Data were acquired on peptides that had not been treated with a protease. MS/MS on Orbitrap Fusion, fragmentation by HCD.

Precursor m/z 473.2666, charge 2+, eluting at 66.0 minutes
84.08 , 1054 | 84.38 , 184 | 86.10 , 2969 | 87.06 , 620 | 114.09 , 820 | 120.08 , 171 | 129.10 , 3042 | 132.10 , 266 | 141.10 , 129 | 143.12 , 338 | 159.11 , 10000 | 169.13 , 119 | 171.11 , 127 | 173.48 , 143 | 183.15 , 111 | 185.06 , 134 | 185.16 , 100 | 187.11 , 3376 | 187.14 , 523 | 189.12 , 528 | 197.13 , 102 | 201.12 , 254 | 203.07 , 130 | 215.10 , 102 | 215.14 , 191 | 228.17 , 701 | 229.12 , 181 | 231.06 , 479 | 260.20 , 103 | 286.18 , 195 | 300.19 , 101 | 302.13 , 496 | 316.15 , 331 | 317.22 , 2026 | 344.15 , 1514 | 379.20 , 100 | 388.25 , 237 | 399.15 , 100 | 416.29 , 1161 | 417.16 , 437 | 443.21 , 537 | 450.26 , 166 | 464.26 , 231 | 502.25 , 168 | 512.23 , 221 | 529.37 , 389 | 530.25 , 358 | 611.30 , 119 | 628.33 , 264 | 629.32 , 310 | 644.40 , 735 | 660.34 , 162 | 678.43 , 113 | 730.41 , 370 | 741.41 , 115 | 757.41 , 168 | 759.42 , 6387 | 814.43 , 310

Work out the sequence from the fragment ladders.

In neutral form, the 2+ precursor at m/z 473.2666 has a mass of 944.519 Da.

y ladder, starting at 19.018 for water plus a proton, read from the C-terminus:
y1 132.10: +113.08 = L/I
y2 189.12: +57.02 = G
y3 317.22: +128.10 = K
y4 416.29: +99.07 = V
y5 529.37: +113.08 = L/I
y6 644.40: +115.03 = D
y7 759.42: +115.02 = D
MH+ exceeds the last y ion by 186.11, corresponding to a mass that would fit S + V

b series from the N-terminal end, starting value H+ (1.007):
b2 187.11: +186.10 = a mass that would fit S + V
b3 302.13: +115.02 = D
b4 417.16: +115.03 = D
b5 530.25: +113.09 = L/I
b6 629.32: +99.07 = V
b7 757.41: +128.09 = K
b8 814.43: +57.02 = G
Delta mass, final b ion to full peptide (MH+ minus water): 113.09 = L/I

What the steps support is {186.10}DDLVKGL; they leave the rest open. Any L could be I.

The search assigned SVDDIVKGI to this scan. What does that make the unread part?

SV accounts for the 186.10 gap (calc. 186.100).
The peptide's calculated mass is 944.518 Da.

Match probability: 99%
Fragment annotation:
imm. K-NH3: 84.08
imm. L/I: 86.10
y1-H2O: 114.09
y1: 132.10
a2: 159.11
y2-H2O: 171.11
b2: 187.11
y2: 189.12
int. DI-CO: 201.12
int. DD-CO: 203.07
int. VD: 215.10
int. VK: 228.17
int. DI: 229.12
int. DD: 231.06
y3-NH3: 300.19
b3: 302.13
y3: 317.22
int. DDI: 344.15
b4-H2O: 399.15
y4: 416.29
b4: 417.16
int. VDDI: 443.21
prec-H2O²⁺: 464.26
a5: 502.25
b5-H2O: 512.23
y5: 529.37
b5: 530.25
b6-H2O: 611.30
b6: 629.32
y6: 644.40
y7-H2O: 741.41
b7: 757.41
y7: 759.42
b8: 814.43